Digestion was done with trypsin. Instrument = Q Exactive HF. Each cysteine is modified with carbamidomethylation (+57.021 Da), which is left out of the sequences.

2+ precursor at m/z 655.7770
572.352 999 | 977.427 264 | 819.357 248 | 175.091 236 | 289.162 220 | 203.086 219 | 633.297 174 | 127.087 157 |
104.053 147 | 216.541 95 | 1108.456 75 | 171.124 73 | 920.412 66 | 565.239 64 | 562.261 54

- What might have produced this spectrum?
  - AMMGTGEATGDNR (confidence 99%)

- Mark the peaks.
  104.053 [Imm-M]; 175.091 [a2+]; 203.086 [b2+]; 289.162 [y2+]; 562.261 [y5+]; 633.297 [y6+]; 819.357 [y8+]; 920.412 [y9+]; 977.427 [y10+]; 1108.456 [y11+]